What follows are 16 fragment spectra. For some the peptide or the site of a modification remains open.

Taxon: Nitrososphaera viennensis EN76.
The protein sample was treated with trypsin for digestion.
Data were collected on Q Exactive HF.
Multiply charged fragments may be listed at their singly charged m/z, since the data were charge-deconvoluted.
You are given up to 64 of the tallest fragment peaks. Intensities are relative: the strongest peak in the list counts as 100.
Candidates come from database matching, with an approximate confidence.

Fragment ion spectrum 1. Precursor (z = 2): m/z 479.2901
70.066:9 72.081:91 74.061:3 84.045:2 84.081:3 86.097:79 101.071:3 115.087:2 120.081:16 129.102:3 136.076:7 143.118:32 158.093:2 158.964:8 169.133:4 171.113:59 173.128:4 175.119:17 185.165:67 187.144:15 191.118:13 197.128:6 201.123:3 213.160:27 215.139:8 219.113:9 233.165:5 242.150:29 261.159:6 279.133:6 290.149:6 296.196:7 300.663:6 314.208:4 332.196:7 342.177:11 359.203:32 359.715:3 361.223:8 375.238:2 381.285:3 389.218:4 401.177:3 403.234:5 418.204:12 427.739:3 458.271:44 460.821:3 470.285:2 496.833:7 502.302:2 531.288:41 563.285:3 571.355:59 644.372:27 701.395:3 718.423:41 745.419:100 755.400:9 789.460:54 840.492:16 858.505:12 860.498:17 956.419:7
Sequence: VLTILNER - very high
Precursor mass error: +0.2 ppm | Matched intensity: 49% | Bonds covered: 6 of 7 | Measured neutral mass: 956.566 Da | Residues whose order the peaks leave open: N6-E7
Fragment matches:
m/z 745.42: y6
m/z 72.08: V immonium
m/z 86.10: L/I immonium
m/z 185.17: a2
m/z 531.29: y4
m/z 213.16: b2
m/z 644.37: y5
m/z 175.12: y1
m/z 840.49: y7-H2O
m/z 187.14: internal LT-CO
m/z 418.20: y3
m/z 858.51: y7
m/z 215.14: internal LT
m/z 296.20: b3-H2O
m/z 197.13: internal LT-H2O
m/z 314.21: b3
m/z 74.06: T immonium
m/z 401.18: y3-NH3
m/z 470.29: precursor-H2O^2+
m/z 84.05: E-H2O immonium
m/z 158.09: y1-NH3

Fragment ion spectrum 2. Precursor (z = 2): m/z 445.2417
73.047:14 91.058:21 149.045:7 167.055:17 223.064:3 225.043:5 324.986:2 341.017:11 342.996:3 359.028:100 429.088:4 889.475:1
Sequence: (-17.03)-QNEIFKK - low
Measured neutral mass: 888.469 Da
Fragment matches:
m/z 889.48: precursor

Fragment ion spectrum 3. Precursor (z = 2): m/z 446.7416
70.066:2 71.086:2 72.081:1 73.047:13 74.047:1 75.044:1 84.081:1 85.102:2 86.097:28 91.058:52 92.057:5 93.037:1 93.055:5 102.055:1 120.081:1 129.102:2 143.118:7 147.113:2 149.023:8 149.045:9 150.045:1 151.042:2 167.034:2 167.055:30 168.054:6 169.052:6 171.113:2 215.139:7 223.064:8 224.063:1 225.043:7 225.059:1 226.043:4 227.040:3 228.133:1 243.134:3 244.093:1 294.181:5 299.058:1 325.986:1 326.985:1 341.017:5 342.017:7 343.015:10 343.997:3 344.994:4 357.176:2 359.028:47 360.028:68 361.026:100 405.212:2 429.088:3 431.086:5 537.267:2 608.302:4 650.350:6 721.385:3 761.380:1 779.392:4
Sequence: LELNEFK - high
Precursor mass error: -1.7 ppm | Matched intensity: 13% | Bonds covered: 5 of 6 | Measured neutral mass: 891.469 Da | Residues whose order the peaks leave open: N4-E5
Fragment matches:
m/z 86.10: L/I immonium
m/z 215.14: a2
m/z 650.35: y5
m/z 294.18: y2
m/z 779.39: y6
m/z 243.13: b2
m/z 147.11: y1
m/z 129.10: y1-H2O
m/z 537.27: y4
m/z 405.21: y3-H2O
m/z 120.08: F immonium
m/z 761.38: y6-H2O
m/z 102.06: E immonium
m/z 84.08: K-NH3 immonium

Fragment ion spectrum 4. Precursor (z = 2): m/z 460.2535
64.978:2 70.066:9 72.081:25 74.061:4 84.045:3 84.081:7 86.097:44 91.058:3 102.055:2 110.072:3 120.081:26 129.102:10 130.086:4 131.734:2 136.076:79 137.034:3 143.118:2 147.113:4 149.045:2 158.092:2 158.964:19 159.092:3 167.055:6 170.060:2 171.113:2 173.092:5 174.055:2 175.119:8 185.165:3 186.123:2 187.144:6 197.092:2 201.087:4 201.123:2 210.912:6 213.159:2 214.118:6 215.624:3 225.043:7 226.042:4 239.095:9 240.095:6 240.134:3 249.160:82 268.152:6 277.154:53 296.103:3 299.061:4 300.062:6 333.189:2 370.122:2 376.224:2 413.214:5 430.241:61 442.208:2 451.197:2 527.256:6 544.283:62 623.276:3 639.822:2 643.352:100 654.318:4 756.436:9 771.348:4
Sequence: YLVNPTGR - very high
Precursor mass error: +0.1 ppm | Matched intensity: 74% | Bonds covered: 6 of 7 | Measured neutral mass: 918.492 Da | Residues whose order the peaks leave open: T6-G7
Fragment matches:
m/z 643.35: y6
m/z 249.16: a2
m/z 136.08: Y immonium
m/z 544.28: y5
m/z 430.24: y4
m/z 277.15: b2
m/z 86.10: L/I immonium
m/z 72.08: V immonium
m/z 756.44: y7
m/z 70.07: P immonium
m/z 175.12: y1
m/z 527.26: y5-NH3
m/z 214.12: internal VN
m/z 413.21: y4-NH3
m/z 74.06: T immonium
m/z 215.62: y4^2+
m/z 185.17: internal LV-CO
m/z 186.12: internal VN-CO
m/z 213.16: internal LV
m/z 376.22: b3
m/z 333.19: y3
m/z 158.09: y1-NH3

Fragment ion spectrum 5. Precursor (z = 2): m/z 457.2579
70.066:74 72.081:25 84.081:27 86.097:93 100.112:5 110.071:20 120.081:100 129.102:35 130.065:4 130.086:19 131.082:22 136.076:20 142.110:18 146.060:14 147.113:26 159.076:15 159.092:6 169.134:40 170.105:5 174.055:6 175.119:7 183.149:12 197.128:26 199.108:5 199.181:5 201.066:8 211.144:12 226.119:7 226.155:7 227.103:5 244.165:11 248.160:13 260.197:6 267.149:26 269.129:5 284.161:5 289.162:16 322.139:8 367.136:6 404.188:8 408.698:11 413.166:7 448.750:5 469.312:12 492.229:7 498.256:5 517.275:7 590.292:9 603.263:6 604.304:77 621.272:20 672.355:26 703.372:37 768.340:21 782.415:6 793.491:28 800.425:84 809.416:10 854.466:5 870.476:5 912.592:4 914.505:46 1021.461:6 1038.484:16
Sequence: IPVSLDGGR - very high
Precursor mass error: -1.8 ppm | Matched intensity: 38% | Bonds covered: 7 of 8 | Measured neutral mass: 912.501 Da | Residues whose order the peaks leave open: none
Fragment matches:
m/z 86.10: L/I immonium
m/z 800.43: y8
m/z 604.30: y6
m/z 70.07: P immonium
m/z 703.37: y7
m/z 72.08: V immonium
m/z 289.16: y3
m/z 183.15: a2
m/z 211.14: b2
m/z 404.19: y4
m/z 517.28: y5
m/z 175.12: y1
m/z 782.42: y8-H2O
m/z 284.16: internal PVS
m/z 448.75: precursor-NH3^2+

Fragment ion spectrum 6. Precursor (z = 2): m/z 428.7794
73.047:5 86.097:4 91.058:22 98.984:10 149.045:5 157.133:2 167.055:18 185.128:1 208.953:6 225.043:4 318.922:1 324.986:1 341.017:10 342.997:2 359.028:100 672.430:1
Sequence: ALLAEVLK - low
Measured neutral mass: 855.544 Da
Fragment matches:
m/z 86.10: L/I immonium
m/z 157.13: a2
m/z 672.43: y6
m/z 185.13: b2

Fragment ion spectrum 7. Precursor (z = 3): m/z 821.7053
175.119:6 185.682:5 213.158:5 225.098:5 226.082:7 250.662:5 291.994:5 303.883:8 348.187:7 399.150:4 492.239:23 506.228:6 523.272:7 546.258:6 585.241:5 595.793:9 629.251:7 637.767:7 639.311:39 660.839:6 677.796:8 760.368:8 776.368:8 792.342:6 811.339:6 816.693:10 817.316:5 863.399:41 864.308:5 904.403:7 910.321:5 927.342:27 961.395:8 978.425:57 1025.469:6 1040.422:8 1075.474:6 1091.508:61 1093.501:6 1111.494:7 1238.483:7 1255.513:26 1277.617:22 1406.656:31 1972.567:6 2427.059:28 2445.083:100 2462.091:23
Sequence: QNGDNKGDDIESVLDSHFGSSNK - very high
Precursor mass error: -0.2 ppm | Matched intensity: 60% | Bonds covered: 11 of 22 | Measured neutral mass: 2462.094 Da | Residues whose order the peaks leave open: Q1-D9, G19-S20, S21-K23
Fragment matches:
m/z 1091.51: y10
m/z 978.43: y9
m/z 863.40: y8
m/z 639.31: y6
m/z 1406.66: y13
m/z 927.34: b9-NH3
m/z 1255.51: b12-H2O
m/z 492.24: y5
m/z 1277.62: y12
m/z 595.79: y11^2+
m/z 961.40: y9-NH3
m/z 1040.42: b10-NH3
m/z 760.37: y14^2+
m/z 677.80: b13-H2O^2+
m/z 776.37: y7
m/z 226.08: b2-NH3
m/z 348.19: y3
m/z 546.26: y10^2+
m/z 792.34: b15-NH3^2+
m/z 811.34: b8-H2O
m/z 225.10: b2-H2O
m/z 585.24: b11-NH3^2+
m/z 213.16: internal VL

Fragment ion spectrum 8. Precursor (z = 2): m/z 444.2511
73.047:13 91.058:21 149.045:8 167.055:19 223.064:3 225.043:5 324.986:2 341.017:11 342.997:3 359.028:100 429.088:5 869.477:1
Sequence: QKLDEVR - low
Measured neutral mass: 886.488 Da
Fragment matches: no ion series assigned

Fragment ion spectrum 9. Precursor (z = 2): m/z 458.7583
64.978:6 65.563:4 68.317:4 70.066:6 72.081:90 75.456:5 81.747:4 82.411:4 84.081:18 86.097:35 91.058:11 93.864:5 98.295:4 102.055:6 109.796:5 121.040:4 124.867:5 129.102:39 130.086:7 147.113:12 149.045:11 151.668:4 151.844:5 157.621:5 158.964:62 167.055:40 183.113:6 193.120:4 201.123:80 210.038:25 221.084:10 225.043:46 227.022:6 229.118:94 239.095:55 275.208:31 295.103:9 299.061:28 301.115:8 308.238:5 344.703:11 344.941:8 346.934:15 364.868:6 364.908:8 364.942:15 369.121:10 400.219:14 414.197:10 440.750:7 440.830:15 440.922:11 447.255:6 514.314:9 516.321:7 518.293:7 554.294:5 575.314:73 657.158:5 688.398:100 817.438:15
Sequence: VEIGAGDKK - very high
Precursor mass error: -0.5 ppm | Matched intensity: 55% | Bonds covered: 7 of 8 | Measured neutral mass: 915.502 Da | Residues whose order the peaks leave open: G6-D7
Fragment matches:
m/z 688.40: y7
m/z 229.12: b2
m/z 72.08: V immonium
m/z 201.12: a2
m/z 575.31: y6
m/z 129.10: y1-H2O
m/z 86.10: L/I immonium
m/z 275.21: y2
m/z 84.08: K-NH3 immonium
m/z 817.44: y8
m/z 400.22: y8-H2O^2+
m/z 147.11: y1
m/z 344.70: y7^2+
m/z 301.12: internal GAGD
m/z 130.09: y1-NH3
m/z 518.29: y5
m/z 447.26: y4
m/z 102.06: E immonium

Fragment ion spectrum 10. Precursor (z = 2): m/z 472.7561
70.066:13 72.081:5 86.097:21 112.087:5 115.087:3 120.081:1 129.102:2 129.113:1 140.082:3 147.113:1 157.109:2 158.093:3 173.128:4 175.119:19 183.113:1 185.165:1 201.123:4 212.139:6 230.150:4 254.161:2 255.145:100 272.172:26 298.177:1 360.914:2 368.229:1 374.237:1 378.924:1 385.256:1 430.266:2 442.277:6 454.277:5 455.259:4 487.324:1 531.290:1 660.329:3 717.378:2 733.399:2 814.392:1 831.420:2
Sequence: LNDDLNIK - high
Precursor mass error: +0.2 ppm | Matched intensity: 12% | Bonds covered: 5 of 7 | Measured neutral mass: 943.498 Da | Residues whose order the peaks leave open: N6-I7
Fragment matches:
m/z 86.10: L/I immonium
m/z 717.38: y6
m/z 831.42: y7
m/z 129.10: y1-H2O
m/z 814.39: y7-NH3
m/z 147.11: y1
m/z 374.24: y3
m/z 487.32: y4

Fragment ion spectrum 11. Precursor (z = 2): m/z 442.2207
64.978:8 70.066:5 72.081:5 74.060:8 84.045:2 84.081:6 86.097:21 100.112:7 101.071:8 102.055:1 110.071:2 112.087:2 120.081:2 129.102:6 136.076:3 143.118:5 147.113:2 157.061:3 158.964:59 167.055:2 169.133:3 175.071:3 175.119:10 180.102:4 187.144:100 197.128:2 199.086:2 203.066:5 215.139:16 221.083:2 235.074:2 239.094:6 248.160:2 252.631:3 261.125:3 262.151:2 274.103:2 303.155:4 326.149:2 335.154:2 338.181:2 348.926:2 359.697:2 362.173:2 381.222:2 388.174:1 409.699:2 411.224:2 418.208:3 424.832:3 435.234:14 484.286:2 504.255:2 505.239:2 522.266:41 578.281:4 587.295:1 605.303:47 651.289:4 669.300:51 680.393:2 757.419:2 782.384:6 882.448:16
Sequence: TLM(+15.99)SPYR - very high
Precursor mass error: -0.1 ppm | Matched intensity: 65% | Bonds covered: 6 of 6 | Measured neutral mass: 882.427 Da | Residues whose order the peaks leave open: none
Fragment matches:
m/z 187.14: a2
m/z 669.30: y5
m/z 605.30: y5-CH4SO
m/z 522.27: y4
m/z 86.10: L/I immonium
m/z 215.14: b2
m/z 435.23: y3
m/z 175.12: y1
m/z 74.06: a1
m/z 782.38: y6
m/z 70.07: P immonium
m/z 303.16: y5-CH4SO^2+
m/z 651.29: y5-H2O
m/z 252.63: y4-H2O^2+
m/z 261.13: internal LM(+15.99)
m/z 418.21: y3-NH3
m/z 136.08: Y immonium
m/z 326.15: y5-H2O^2+
m/z 504.26: y4-H2O
m/z 235.07: internal M(+15.99)S
m/z 338.18: y2
m/z 197.13: b2-H2O
m/z 335.15: y5^2+
m/z 362.17: b3
m/z 505.24: y4-NH3
m/z 112.09: R-NH3 immonium

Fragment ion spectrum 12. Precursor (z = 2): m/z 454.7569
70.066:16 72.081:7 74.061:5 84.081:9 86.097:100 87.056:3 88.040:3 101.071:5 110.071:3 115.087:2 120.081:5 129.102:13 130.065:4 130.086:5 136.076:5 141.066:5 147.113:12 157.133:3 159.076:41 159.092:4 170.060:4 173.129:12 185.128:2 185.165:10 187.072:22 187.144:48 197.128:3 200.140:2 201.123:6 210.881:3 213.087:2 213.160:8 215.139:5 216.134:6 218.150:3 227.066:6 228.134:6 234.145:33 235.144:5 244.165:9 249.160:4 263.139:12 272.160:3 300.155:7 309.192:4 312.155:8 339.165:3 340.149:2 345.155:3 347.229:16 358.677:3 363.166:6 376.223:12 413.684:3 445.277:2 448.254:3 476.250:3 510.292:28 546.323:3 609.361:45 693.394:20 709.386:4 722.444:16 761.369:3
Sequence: DAIVYISK - very high
Precursor mass error: -2.5 ppm | Matched intensity: 67% | Bonds covered: 6 of 7 | Measured neutral mass: 907.499 Da | Residues whose order the peaks leave open: D1-A2
Fragment matches:
m/z 86.10: L/I immonium
m/z 609.36: y5
m/z 159.08: a2
m/z 234.15: y2
m/z 510.29: y4
m/z 187.07: b2
m/z 347.23: y3
m/z 722.44: y6
m/z 129.10: y1-H2O
m/z 173.13: internal IS-CO
m/z 376.22: internal IVY
m/z 263.14: internal VY
m/z 147.11: y1
m/z 185.17: internal IV-CO
m/z 84.08: K-NH3 immonium
m/z 213.16: internal IV
m/z 72.08: V immonium
m/z 300.16: b3
m/z 201.12: internal IS
m/z 216.13: y2-H2O
m/z 130.09: y1-NH3
m/z 136.08: Y immonium
m/z 235.14: internal VY-CO
m/z 157.13: internal AI-CO
m/z 88.04: a1
m/z 272.16: a3
m/z 185.13: internal AI

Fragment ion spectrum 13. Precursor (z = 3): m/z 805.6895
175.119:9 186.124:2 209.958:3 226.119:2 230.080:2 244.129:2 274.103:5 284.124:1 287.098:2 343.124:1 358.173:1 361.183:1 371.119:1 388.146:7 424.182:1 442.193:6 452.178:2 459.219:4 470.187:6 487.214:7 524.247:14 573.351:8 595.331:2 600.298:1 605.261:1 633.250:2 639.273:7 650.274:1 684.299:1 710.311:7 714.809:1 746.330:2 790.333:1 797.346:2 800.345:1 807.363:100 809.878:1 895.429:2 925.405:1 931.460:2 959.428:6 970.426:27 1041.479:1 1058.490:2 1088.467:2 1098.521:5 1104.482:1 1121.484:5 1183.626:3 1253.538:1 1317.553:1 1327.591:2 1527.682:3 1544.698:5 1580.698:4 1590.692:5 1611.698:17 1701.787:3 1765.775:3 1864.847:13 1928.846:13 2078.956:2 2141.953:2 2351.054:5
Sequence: TGDNVYM(+15.99)KYNDKYPADYADR - very high
Precursor mass error: -0.8 ppm | Matched intensity: 75% | Bonds covered: 15 of 19 | Measured neutral mass: 2414.047 Da | Residues whose order the peaks leave open: T1-D3, N10-D11, A18-D19
Fragment matches:
m/z 807.36: y7
m/z 970.43: y8
m/z 524.25: y4
m/z 1864.85: y15-CH4SO
m/z 1928.85: y15
m/z 175.12: y1
m/z 487.21: b5
m/z 710.31: y6
m/z 639.27: y5
m/z 388.15: b4
m/z 470.19: b5-NH3
m/z 274.10: b3
m/z 1590.69: b13-H2O
m/z 1544.70: b13-CH4SO
m/z 1098.52: y9
m/z 459.22: a5
m/z 1765.78: y14
m/z 1701.79: y14-CH4SO
m/z 244.13: internal DK
m/z 1088.47: b9
m/z 2141.95: y17
m/z 633.25: b6-NH3
m/z 1327.59: y11
m/z 287.10: internal GDN
m/z 650.27: b6
m/z 1317.55: b11
m/z 358.17: internal NDK
m/z 361.18: y3
m/z 714.81: b12-NH3^2+
m/z 809.88: y13^2+
m/z 1253.54: b11-CH4SO
m/z 284.12: internal PAD
m/z 925.41: b8
m/z 790.33: y7-NH3
m/z 371.12: b4-NH3

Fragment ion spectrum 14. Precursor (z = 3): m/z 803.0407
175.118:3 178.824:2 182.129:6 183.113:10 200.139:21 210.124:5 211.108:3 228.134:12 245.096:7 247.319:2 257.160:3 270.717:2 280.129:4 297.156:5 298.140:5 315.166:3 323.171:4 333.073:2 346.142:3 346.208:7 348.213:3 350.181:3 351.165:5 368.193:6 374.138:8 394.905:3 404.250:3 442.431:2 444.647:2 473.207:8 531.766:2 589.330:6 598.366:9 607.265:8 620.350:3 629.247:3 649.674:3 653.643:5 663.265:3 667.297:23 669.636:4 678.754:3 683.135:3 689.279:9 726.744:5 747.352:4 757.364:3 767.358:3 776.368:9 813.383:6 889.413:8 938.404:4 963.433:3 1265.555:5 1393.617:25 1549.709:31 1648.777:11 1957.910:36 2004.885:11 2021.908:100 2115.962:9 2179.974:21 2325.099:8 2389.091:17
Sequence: QVSAPM(+15.99)EVGVGAGSGNHHQSDAQK - high
Precursor mass error: +0.8 ppm | Matched intensity: 63% | Bonds covered: 10 of 23 | Measured neutral mass: 2406.100 Da | Residues whose order the peaks leave open: Q1-V2, P5-M6, G9-V10, G11-A12, G13-H17, H18-D21, A22-K24
Fragment matches:
m/z 2021.91: y20
m/z 1957.91: y20-CH4SO
m/z 1549.71: y16
m/z 1393.62: y14
m/z 200.14: a2
m/z 2179.97: y22
m/z 228.13: b2
m/z 1648.78: y17
m/z 2004.89: y20-NH3
m/z 374.14: internal PM(+15.99)E
m/z 473.21: internal PM(+15.99)EV
m/z 889.41: y18^2+
m/z 346.21: y3
m/z 245.10: internal PM(+15.99)
m/z 368.19: b4-H2O
m/z 813.38: y7
m/z 297.16: b3-H2O
m/z 298.14: b3-NH3
m/z 1265.56: y12
m/z 210.12: b2-H2O
m/z 257.16: y2-H2O
m/z 315.17: b3
m/z 211.11: b2-NH3

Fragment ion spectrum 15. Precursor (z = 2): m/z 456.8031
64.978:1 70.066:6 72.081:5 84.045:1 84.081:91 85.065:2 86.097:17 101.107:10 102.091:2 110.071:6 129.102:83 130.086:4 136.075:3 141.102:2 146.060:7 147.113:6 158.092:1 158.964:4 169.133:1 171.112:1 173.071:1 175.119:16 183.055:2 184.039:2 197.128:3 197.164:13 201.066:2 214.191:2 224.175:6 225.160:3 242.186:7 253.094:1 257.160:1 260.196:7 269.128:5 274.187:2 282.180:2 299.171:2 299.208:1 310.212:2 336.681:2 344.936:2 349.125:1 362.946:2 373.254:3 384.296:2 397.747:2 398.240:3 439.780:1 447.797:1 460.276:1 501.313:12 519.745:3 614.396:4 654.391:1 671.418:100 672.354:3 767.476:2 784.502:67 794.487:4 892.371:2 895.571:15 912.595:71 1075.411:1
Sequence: KLGLQVVR - very high
Precursor mass error: +0.0 ppm | Matched intensity: 68% | Bonds covered: 7 of 7 | Measured neutral mass: 911.592 Da | Residues whose order the peaks leave open: none
Fragment matches:
m/z 671.42: y6
m/z 84.08: K-NH3 immonium
m/z 912.60: precursor
m/z 784.50: y7
m/z 86.10: L/I immonium
m/z 175.12: y1
m/z 501.31: y4
m/z 101.11: a1
m/z 242.19: b2
m/z 224.18: b2-H2O
m/z 72.08: V immonium
m/z 614.40: y5
m/z 225.16: b2-NH3
m/z 398.24: internal GLQV
m/z 373.25: y3
m/z 214.19: a2
m/z 282.18: b3-NH3
m/z 299.17: internal GLQ
m/z 274.19: y2
m/z 767.48: y7-NH3
m/z 158.09: y1-NH3
m/z 299.21: b3
m/z 447.80: precursor-H2O^2+
m/z 84.05: Q-NH3 immonium
m/z 257.16: y2-NH3
m/z 171.11: internal LG
m/z 654.39: y6-NH3

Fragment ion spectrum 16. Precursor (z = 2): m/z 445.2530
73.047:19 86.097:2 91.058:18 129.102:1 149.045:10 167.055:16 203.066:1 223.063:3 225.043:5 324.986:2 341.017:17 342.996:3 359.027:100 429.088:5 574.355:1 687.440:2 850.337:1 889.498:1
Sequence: SDLDALKK - high
Precursor mass error: -0.2 ppm | Matched intensity: 4% | Bonds covered: 2 of 7 | Measured neutral mass: 888.491 Da | Residues whose order the peaks leave open: S1-D2, D4-K8
Fragment matches:
m/z 86.10: L/I immonium
m/z 687.44: y6
m/z 574.36: y5
m/z 129.10: y1-H2O
m/z 889.50: precursor
m/z 203.07: b2